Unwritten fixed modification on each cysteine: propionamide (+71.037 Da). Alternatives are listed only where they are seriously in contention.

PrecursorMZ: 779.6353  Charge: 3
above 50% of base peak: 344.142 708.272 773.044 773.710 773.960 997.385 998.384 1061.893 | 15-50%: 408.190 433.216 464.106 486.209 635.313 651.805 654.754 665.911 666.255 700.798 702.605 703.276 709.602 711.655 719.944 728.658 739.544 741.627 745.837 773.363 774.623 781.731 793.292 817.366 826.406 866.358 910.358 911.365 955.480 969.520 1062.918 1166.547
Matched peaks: 866.36 = y6, 910.36 = y14²⁺, 997.39 = y15²⁺, 1061.89 = y16²⁺, 708.27 = y16³⁺, 344.14 = b3, 793.29 = b13²⁺, 773.96 = p-NH3³⁺
Candidate peptides:
1. DVECGEGHFCHDNQTCCR: fairly high
Error: +0.6 ppm; Bond coverage: 5 of 17; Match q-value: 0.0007; Protein: Progranulin (GRN, P28799); Location: 518-535; Measured neutral mass: 2335.884 Da; Order not fixed by the main ion series: D1-V2, G5-D12, Q14-R18

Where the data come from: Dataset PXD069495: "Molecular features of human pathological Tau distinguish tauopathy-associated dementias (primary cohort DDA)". The analysed material came from Homo sapiens. Sample details: material: cerebral cortex; clinical group: Alzheimer disease; extract: sarkosyl-insoluble fraction. Protein digestion was performed with trypsin. Which instrument? timsTOF Pro.